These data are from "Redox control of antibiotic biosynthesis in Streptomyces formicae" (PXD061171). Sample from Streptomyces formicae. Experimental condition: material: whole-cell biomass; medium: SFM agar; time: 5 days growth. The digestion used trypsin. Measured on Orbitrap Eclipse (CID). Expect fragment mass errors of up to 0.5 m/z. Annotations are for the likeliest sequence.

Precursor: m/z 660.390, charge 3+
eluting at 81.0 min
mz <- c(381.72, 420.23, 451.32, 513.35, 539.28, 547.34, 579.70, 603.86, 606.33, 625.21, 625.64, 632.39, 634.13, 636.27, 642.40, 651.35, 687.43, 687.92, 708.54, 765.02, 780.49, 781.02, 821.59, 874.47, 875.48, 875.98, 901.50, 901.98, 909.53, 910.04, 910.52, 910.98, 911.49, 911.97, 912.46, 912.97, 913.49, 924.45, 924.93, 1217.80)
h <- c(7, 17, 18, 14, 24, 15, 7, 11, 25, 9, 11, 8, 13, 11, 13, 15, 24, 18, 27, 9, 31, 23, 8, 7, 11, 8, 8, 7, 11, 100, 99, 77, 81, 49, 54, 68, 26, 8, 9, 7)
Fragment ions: 381.72 (b4²⁺) | 420.23 (b1) | 451.32 (y1) | 547.34 (y2-NH3) | 579.70 (b7²⁺) | 606.33 (b3) | 636.27 (b8²⁺) | 651.35 (y3) | 687.43 (y9²⁺) | 708.54 (y4 or b10²⁺) | 765.02 (b11²⁺) | 780.49 (y11²⁺) | 821.59 (y5) | 1217.80 (y8)
Proposed peptides:
1. [TMTpro]-DADRPLWLGSLK[TMTpro] (tentative, 50%)
2. [TMTpro]-DADRPLWLGSIK[TMTpro] (tentative, 50%)